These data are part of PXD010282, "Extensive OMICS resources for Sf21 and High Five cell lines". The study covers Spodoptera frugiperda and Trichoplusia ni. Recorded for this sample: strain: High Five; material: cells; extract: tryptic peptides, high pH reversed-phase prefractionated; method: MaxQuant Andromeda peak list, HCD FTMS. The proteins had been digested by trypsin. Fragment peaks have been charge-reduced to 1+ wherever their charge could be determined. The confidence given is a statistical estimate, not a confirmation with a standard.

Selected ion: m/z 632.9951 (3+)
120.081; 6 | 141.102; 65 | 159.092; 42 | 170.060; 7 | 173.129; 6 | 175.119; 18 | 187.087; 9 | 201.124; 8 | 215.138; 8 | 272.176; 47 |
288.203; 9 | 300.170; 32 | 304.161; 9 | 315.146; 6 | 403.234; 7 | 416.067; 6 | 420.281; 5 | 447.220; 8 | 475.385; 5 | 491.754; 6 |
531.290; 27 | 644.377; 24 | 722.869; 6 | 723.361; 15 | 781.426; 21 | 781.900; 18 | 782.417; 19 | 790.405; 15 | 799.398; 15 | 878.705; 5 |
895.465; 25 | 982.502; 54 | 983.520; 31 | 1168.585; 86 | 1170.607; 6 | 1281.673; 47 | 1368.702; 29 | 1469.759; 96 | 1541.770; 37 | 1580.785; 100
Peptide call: IWQTSLWSNHIQVER
Est. probability: 0.99
Competing matches: n/a
Modifications: none
Molecular formula: C86H129N25O24
Calculated monoisotopic mass: 1895.9642 Da
Precursor error: -0.4 ppm
Matched intensity: 73%
Peak identities:
159.092	immonium W
173.129	int SL-CO
175.119	y1
201.124	int SL
272.176	a2
300.170	b2
304.161	y2
315.146	int WQ
403.234	y3
491.754	y8++
531.290	y4
644.377	y5
781.426	y6
790.405	y13-H2O++
799.398	y13++
895.465	y7
982.502	y8
1168.585	y9
1281.673	y10
1368.702	y11
1469.759	y12
1580.785	y13-NH3